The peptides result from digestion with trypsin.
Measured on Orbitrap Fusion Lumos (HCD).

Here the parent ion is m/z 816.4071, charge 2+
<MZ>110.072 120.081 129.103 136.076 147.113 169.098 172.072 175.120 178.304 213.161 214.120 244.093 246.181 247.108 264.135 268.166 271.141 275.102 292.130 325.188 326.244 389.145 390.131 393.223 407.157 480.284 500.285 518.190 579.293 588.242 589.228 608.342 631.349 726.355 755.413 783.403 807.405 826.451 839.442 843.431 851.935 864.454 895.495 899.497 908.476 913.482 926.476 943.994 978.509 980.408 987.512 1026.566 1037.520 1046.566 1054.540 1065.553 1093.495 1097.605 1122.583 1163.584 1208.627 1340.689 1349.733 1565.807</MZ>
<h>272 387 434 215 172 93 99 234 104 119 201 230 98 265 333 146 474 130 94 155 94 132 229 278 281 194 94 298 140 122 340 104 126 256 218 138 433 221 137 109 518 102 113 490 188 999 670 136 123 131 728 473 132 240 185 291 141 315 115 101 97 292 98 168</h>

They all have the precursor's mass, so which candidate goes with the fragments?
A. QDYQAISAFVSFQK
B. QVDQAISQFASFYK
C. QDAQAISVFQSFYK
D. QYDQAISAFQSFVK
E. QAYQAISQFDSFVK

D: QYDQAISAFQSFVK.

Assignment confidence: 0.99
Peak assignments: y8 913.482, y9 1026.566, y1-18 129.103, parent-18^2+ 807.405, Imm-F 120.081, b5-17 589.228, a2 264.135, y10 1097.605, b4-17 518.190, y12 1340.689, b3 407.157, DQ internal 244.093, b3-17 390.131, y7 826.451, y6 755.413, Imm-Y 136.076, y4 480.284, y1 147.113, b3-18 389.145, b2-17 275.102, b5-18 588.242, y5 608.342, y2 246.181, y11-17 1208.627, b2 292.130